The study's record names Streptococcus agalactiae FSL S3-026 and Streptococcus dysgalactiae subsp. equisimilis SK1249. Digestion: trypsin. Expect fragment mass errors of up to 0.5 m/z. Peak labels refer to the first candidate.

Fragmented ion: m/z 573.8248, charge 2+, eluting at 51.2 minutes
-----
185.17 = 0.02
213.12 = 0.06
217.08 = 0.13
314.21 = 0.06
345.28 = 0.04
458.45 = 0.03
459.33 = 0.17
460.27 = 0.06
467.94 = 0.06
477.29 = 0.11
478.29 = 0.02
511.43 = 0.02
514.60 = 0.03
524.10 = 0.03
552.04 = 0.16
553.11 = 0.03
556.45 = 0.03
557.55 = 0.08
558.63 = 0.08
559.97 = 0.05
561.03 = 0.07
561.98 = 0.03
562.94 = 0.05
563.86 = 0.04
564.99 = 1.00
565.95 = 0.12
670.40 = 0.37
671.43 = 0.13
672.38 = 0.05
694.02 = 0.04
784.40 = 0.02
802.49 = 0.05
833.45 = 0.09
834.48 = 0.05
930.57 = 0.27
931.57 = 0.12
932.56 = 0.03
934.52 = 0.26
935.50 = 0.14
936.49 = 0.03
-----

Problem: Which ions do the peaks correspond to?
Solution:
  217.08 y2 +PT
  345.28 y3 +K
  458.45 y4 +L
  670.40 y6 +PD
  833.45 y7 +Y
  934.52 y8 +T
  467.94 y8^2
  213.12 b2 +VL
  314.21 b3 +T
  477.29 b4 +Y
  802.49 b7 +PDL
  930.57 b8 +K
  459.33 b4-H2O
  784.40 b7-H2O
  185.17 a2
  564.99 p-H2O^2
  478.29 b4 13C
  671.43 y6 13C
  834.48 y7 13C
  931.57 b8 13C
  935.50 y8 13C

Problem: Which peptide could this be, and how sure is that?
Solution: VLTYPDLKPT
Probability correct: 0.99
Close rivals: n/a

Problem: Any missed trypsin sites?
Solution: It has none.

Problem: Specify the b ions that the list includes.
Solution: b2, b3, b4, b7 and b8.